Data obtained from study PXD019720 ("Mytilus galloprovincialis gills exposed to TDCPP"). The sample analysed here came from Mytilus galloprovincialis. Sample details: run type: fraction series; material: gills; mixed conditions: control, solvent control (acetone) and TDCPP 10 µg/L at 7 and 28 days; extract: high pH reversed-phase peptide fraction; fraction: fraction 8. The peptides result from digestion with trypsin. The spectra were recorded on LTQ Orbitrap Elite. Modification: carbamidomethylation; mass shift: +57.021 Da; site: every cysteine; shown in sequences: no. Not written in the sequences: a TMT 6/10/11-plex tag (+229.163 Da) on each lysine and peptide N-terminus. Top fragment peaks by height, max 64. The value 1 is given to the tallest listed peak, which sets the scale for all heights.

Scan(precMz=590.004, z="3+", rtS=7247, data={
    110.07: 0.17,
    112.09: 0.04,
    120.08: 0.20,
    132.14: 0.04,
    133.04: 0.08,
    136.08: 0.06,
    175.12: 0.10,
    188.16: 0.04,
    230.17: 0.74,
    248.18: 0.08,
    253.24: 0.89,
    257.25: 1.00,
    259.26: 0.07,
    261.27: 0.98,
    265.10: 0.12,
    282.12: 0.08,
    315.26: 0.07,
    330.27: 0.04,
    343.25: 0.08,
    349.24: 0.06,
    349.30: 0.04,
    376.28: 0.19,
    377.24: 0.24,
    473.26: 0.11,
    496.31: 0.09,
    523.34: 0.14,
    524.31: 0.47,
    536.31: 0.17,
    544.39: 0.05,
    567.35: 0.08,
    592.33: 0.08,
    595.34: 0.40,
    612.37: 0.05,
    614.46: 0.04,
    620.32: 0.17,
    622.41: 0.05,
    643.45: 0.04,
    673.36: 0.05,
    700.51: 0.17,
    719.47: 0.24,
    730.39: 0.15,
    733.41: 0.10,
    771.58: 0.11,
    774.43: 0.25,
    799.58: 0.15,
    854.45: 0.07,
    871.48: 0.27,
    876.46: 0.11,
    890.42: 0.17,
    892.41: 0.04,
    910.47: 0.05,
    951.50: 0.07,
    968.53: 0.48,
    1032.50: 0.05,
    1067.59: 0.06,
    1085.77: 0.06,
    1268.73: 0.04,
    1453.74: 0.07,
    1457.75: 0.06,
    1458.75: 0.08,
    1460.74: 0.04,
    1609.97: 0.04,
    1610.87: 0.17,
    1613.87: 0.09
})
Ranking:
1. ENFLCRPVFK (90%)
Mods: only the fixed ones
Chemical formula: C76[13C]8H132N18[15N]2O19S
Theoretical neutral mass: 1766.9907 Da
Bond coverage: 7 of 9
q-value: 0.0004
Protein: EF-hand domain-containing protein (MGAL_10B008306, A0A8B6GEP1)
Location: 72-81
Order taken from the database: E1-N2, C5-R6
Fragment ions:
y_1 376.28
y_2 523.34
y_3 622.41
y_4 719.47
b_2 473.26
b_3 620.32
b_4 733.41
b_6-NH3 1032.50
a_3 592.33
imm(R-NH3) 112.09
imm(F) 120.08
imm(C(cam)) 133.04
whole tag 230.17
Another precursor seems to contribute: LKVPPPINQFR (3+), giving y_1 175.12, b_2 700.51, y_6 774.43, b_3 799.58, y_7 871.48, y_8 968.53, y_9 1067.59